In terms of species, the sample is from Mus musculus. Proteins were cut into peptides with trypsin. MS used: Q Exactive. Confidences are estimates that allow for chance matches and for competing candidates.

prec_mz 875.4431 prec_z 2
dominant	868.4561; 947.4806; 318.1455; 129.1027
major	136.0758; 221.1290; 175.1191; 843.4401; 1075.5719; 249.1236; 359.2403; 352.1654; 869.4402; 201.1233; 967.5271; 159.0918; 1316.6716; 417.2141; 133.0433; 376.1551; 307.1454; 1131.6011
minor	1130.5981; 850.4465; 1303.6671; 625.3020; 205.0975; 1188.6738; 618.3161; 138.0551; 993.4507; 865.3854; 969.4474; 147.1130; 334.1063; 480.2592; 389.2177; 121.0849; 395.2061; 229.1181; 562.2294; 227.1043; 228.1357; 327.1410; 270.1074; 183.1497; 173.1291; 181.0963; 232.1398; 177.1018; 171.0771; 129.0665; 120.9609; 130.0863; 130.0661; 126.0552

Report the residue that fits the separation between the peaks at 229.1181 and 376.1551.
They sit 147.0370 apart, and that matches methionine (M) with oxidation (residue mass 147.0354).

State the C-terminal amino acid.
That is arginine (R).

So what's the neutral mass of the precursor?
1748.872 Da. Working: subtract the proton mass 1.00728 from the m/z, then multiply by 2.

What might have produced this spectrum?
DLM(+15.99)ADLKSEISGDLAR (secure)

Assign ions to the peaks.
175.1191 -> y1, 201.1233 -> a2, 229.1181 -> b2, 334.1063 -> int(M(+15.99)AD), 359.2403 -> y3, 376.1551 -> b3, 618.3161 -> y6, 843.4401 -> parent-CH4SO++, 947.4806 -> y9, 1075.5719 -> y10, 1188.6738 -> y11, 1303.6671 -> y12